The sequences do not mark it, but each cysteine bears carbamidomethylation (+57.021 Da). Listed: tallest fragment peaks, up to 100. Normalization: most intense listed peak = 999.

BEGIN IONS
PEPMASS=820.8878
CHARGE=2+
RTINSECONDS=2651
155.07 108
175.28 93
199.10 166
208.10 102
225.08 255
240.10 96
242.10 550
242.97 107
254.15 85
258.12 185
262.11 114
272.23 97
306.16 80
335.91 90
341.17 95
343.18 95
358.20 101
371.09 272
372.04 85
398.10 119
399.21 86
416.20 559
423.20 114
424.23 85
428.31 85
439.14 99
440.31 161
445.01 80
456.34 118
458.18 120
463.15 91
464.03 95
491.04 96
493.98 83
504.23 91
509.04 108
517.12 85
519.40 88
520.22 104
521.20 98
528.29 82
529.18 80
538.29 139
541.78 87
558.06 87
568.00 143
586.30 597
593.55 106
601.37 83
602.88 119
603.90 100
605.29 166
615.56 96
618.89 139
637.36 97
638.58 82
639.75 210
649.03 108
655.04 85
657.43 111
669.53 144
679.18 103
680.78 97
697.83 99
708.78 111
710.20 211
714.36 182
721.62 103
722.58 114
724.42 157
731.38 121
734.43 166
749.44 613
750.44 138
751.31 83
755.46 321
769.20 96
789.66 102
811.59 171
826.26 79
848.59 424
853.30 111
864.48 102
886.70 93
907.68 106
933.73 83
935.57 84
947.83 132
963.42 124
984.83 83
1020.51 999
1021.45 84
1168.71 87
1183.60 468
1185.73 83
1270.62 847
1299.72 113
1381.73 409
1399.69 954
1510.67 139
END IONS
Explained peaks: y1 +K(+8) 155.07 | y3 +CT 416.20 | y5 +GI 586.30 | y6 +Y 749.44 | y7 +V 848.59 | y8 +D 963.42 | y9 +G 1020.51 | y10 +Y 1183.60 | y11 +S 1270.62 | y12 +E 1399.69 | b2 +IQ 242.10 | b3 +E 371.09 | b4 +S 458.18 | y6-H2O 731.38 | y13-NH3 1510.67 | y13-H2O^2 755.46 | b2-NH3 225.08 | b4-H2O 440.31 | a3 343.18 | a8 864.48 | b3 13C 372.04 | y6 13C 750.44 | y9 13C 1021.45
Putative peptide: IQESYGDVYGICTK(+8)
Confidence: 99%
Mods: a heavy SILAC label on K14
Calculated mass: 1639.7643 Da
Explained intensity: 48%
Bonds covered: 10 of 13
Stretches of unproven order: I1-Q2, G10-I11, C12-T13

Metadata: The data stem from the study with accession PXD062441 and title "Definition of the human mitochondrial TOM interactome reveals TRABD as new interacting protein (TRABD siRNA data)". The sample was obtained from Homo sapiens. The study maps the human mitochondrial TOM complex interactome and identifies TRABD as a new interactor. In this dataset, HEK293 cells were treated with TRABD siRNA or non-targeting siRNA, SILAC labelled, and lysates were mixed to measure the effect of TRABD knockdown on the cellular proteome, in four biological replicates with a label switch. The sample: strain: HEK293 Flp-In T-REx; material: whole cell lysate; medium: SILAC DMEM high glucose with 10% dialyzed FBS; time: 72 h after siRNA transfection; silac mix: TRABD siRNA versus non-targeting siRNA. Digestion was done with trypsin. Spectra were acquired by HCD fragmentation; the instrument was Orbitrap Ascend. MS2 resolution: low (0.5 m/z tolerance).